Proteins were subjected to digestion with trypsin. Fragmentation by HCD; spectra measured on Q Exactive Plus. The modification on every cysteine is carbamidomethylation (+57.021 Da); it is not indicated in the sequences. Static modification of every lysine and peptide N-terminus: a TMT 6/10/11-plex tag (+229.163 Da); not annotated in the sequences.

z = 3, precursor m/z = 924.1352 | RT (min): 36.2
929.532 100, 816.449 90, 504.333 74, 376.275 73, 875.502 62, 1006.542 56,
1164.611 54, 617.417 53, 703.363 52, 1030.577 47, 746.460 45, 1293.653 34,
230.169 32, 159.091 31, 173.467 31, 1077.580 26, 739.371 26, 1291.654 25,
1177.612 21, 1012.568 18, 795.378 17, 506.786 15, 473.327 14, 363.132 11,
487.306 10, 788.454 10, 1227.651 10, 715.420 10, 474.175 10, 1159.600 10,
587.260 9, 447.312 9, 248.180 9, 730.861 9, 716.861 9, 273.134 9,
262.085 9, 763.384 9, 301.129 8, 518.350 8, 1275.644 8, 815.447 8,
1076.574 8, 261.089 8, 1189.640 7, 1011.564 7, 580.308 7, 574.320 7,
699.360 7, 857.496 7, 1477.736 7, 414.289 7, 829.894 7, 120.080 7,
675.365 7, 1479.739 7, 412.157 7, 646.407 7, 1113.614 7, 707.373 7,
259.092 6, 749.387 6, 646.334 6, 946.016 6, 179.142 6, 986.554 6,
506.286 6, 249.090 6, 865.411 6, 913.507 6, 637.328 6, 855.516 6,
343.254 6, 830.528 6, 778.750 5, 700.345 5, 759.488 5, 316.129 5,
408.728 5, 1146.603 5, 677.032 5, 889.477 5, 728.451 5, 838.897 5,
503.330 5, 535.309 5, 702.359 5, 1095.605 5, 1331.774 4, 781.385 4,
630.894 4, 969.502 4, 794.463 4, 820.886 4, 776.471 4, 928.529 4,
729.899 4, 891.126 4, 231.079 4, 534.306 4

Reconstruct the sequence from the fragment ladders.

Precursor at m/z 924.1352 and 3+, hence neutral mass 2769.384 Da.

Stepping through the y ions from the C-terminus, beginning from water plus a proton (19.018):
y1 376.275: +357.257 = K(+229.16)
y2 504.333: +128.058 = Q
y3 617.417: +113.084 = L/I
y4 746.460: +129.043 = E
y5 875.502: +129.042 = E
y6 1006.542: +131.040 = M
y7 1077.580: +71.038 = A
y8 1164.611: +87.031 = S
y9 1293.653: +129.042 = E
y10 1479.739: +186.086 = W
Delta (MH+ - last y): 1290.65 = residues left unassigned

Reading the b ions from the N-terminus, with a proton (1.007) as the start:
b1 343.254: +342.247 = L/I with the terminal +229.16
b2 414.289: +71.035 = A
b3 574.320: +160.031 = C(+57.02)
b4 703.363: +129.043 = E
b5 816.449: +113.086 = L/I
b6 929.532: +113.083 = L/I
b7 1030.577: +101.045 = T
b8 1177.612: +147.035 = M(+15.99)
b9 1291.654: +114.042 = N
b10 1477.736: +186.082 = W

The match is the peptide LACEILTM(ox)NWESAMEELQK. Its calculated mass is 2769.379 Da. Note that the steps do not separate L from I.

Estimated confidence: 99%
Fragment assignments:
- b6, 929.532
- b5, 816.449
- y2, 504.333
- y1, 376.275
- y5, 875.502
- y6, 1006.542
- y8, 1164.611
- y3, 617.417
- b4, 703.363
- b7, 1030.577
- y4, 746.460
- y9, 1293.653
- cleaved tag, 230.169
- immonium W, 159.091
- y7, 1077.580
- b9, 1291.654
- b8, 1177.612
- b7-H2O, 1012.568
- int TM(ox)N, 363.132
- y2-NH3, 487.306
- a5, 788.454
- b9-CH4SO, 1227.651
- b8-H2O, 1159.600
- int NW-CO, 273.134
- int M(ox)N, 262.085
- int NW, 301.129
- y9-H2O, 1275.644
- int ME, 261.089
- b3, 574.320
- y5-H2O, 857.496
- b10, 1477.736
- b2, 414.289
- a4, 675.365
- y10, 1479.739
- b8-CH4SO, 1113.614
- int EE, 259.092
- int TM(ox), 249.090
- b1, 343.254
- int WE, 316.129
- y8-H2O, 1146.603
- y4-H2O, 728.451
- int TM(ox)-H2O, 231.079